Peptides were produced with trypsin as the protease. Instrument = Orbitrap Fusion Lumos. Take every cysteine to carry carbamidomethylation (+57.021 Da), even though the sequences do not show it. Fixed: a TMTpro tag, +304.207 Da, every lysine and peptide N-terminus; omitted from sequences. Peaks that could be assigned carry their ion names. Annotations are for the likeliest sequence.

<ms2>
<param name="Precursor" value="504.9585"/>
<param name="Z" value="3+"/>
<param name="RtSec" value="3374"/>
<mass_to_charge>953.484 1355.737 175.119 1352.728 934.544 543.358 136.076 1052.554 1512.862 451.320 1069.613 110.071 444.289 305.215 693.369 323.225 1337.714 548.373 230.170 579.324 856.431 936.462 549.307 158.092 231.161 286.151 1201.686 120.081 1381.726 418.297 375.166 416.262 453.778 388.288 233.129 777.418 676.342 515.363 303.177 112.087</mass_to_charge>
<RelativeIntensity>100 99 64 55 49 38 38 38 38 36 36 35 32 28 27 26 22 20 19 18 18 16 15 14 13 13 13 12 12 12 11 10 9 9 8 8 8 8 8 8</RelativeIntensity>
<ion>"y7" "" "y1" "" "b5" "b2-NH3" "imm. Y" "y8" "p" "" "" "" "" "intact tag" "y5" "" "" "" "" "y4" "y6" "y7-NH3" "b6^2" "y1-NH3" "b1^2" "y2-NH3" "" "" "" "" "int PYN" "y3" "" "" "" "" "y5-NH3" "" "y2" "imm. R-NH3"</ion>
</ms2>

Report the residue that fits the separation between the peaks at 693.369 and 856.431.
A residue mass of 163.063, that of tyrosine (Y), matches the observed gap of 163.062.

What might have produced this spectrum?
RVPYNYLQR (99%)

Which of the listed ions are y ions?
y1, y2, y3, y4, y5, y6, y7 and y8.